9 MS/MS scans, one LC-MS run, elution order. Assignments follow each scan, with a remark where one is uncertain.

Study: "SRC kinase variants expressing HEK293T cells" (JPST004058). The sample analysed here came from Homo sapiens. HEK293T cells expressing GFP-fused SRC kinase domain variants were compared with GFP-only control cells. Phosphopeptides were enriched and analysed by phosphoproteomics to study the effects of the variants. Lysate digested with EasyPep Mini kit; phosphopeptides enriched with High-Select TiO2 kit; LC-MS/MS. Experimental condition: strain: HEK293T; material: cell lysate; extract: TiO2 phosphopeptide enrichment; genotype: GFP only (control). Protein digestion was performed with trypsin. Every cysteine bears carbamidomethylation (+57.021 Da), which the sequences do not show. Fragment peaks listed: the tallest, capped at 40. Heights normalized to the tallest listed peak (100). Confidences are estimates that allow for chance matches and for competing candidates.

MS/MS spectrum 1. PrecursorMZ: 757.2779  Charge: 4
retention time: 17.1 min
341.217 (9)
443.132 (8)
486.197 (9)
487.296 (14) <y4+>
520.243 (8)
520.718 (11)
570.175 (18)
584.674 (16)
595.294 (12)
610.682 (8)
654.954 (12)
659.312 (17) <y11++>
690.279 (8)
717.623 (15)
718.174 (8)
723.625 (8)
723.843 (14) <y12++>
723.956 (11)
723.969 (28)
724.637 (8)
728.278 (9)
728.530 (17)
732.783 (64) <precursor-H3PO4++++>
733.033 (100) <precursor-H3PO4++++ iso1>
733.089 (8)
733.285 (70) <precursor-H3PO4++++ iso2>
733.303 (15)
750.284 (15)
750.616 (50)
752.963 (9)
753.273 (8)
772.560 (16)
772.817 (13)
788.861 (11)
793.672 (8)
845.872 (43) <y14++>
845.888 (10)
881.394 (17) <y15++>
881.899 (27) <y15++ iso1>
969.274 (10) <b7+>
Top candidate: GRS[Phospho]T[Phospho]DEYS[Phospho]EADEEEEEEEGKPSRK (confidence 35%); or GRS[Phospho]TDEY[Phospho]S[Phospho]EADEEEEEEEGKPSRK (confidence 30%); or GRST[Phospho]DEY[Phospho]S[Phospho]EADEEEEEEEGKPSRK (confidence 15%); or GRS[Phospho]T[Phospho]DEY[Phospho]SEADEEEEEEEGKPSRK (confidence 5%)

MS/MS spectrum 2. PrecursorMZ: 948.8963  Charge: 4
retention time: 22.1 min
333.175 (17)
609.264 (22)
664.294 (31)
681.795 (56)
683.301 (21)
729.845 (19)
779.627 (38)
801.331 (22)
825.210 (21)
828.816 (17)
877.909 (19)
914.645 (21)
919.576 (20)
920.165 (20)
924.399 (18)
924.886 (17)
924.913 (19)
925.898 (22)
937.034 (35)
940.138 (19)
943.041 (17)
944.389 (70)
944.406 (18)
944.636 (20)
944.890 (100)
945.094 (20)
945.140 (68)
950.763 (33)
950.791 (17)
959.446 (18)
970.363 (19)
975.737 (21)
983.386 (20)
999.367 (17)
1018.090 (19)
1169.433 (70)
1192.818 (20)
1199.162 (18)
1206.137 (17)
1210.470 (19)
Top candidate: unknown

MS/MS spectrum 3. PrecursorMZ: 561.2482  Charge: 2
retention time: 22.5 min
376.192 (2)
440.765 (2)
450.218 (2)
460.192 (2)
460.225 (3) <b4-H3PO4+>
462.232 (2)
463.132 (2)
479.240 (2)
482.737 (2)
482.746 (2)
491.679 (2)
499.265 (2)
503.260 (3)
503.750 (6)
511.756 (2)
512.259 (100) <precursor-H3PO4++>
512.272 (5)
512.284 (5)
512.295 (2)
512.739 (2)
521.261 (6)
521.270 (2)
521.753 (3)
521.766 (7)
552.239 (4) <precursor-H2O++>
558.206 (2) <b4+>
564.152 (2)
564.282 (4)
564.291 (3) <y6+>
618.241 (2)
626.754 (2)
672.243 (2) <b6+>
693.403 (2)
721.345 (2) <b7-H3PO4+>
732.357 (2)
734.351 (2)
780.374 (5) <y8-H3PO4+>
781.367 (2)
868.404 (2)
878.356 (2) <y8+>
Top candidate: SRFS[Phospho]GGFGAR (confidence 60%)

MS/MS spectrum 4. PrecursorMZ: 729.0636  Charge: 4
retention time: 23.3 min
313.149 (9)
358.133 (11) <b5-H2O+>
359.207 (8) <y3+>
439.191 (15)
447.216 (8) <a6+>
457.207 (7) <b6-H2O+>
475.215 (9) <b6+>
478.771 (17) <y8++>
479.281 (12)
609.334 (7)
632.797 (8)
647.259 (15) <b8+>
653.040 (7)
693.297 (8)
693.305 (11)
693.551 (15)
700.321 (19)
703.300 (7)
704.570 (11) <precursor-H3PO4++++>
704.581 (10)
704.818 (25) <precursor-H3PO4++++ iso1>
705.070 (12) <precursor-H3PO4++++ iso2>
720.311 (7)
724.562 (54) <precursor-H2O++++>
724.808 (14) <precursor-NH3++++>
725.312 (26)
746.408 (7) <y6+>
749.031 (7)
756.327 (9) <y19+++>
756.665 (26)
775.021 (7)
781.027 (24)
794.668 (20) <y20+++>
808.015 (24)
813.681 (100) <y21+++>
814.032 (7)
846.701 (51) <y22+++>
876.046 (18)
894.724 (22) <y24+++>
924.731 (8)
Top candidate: SGSGSVGN[Deamidated]GSSRYSPS[Phospho]QNS[Phospho]PIHHIPSR (confidence 25%); or SGSGSVGNGSSRYSPS[Phospho]QN[Deamidated]S[Phospho]PIHHIPSR (confidence 10%); or SGSGSVGNGSSRYS[Phospho]PSQNS[Phospho]PIHHIPSR with an M+1 precursor (confidence 10%)

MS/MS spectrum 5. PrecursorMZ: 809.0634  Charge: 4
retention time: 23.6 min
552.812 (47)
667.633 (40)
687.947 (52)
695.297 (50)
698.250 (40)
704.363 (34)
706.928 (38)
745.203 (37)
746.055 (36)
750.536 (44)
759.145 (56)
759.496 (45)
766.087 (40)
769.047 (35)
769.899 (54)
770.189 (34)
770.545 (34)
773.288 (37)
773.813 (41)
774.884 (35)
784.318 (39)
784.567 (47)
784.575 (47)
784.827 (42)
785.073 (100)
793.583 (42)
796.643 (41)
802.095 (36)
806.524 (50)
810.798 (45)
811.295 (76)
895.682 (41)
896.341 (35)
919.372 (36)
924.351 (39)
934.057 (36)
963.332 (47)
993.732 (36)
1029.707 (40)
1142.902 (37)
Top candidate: unassigned

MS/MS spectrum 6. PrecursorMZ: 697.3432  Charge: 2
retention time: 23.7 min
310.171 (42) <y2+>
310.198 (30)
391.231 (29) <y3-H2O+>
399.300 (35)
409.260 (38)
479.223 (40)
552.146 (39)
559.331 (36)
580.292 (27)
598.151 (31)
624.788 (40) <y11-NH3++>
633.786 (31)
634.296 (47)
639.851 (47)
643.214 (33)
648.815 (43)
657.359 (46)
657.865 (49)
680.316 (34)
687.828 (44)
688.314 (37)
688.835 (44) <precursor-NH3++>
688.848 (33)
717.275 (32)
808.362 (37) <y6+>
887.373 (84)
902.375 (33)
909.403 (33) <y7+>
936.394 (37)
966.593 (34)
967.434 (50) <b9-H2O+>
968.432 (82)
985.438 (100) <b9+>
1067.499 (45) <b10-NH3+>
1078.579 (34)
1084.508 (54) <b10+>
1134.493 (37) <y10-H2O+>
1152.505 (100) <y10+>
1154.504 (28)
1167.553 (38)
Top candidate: KIGEGTY[Phospho]GVVYK (confidence 70%)

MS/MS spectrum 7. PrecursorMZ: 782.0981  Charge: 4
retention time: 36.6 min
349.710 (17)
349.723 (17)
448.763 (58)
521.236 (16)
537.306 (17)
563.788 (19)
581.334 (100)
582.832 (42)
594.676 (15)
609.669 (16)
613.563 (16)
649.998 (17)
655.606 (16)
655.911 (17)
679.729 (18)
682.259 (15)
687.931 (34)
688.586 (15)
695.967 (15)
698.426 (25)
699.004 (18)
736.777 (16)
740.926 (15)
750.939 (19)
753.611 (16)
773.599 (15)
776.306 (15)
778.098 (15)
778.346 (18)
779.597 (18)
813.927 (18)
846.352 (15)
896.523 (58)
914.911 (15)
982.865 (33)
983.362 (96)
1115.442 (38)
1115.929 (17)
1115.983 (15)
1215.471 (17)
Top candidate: no peptide assigned

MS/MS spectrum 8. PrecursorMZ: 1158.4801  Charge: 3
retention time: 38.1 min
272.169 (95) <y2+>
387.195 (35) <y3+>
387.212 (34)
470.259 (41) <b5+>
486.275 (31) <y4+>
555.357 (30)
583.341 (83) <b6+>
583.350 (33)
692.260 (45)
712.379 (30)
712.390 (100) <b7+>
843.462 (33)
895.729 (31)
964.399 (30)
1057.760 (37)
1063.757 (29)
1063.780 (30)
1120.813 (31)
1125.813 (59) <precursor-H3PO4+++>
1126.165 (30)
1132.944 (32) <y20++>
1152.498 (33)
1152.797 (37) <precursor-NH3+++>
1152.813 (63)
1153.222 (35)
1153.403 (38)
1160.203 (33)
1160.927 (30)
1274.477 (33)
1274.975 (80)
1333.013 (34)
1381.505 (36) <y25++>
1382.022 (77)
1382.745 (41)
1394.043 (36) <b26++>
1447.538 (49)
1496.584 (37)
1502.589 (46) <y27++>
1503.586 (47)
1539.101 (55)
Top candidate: N[Deamidated]GILAIEGTGS[Phospho]DVDDDMSGDEKQDNESNVDPR (confidence 65%)

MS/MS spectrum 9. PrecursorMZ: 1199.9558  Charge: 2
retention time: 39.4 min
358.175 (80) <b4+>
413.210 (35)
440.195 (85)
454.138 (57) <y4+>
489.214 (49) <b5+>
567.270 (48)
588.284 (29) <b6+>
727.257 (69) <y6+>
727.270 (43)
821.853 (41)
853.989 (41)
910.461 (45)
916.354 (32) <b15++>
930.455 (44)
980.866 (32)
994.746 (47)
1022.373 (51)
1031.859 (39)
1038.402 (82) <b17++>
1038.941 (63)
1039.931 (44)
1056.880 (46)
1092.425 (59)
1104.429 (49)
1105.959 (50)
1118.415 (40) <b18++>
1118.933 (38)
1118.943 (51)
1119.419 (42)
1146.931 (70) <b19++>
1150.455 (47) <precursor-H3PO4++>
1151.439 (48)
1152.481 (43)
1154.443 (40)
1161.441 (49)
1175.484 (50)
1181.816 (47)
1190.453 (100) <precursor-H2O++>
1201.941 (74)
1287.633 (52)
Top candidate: NTAAMVCS[Phospho]LENRDECLMCGS with an M+1 precursor (confidence 85%)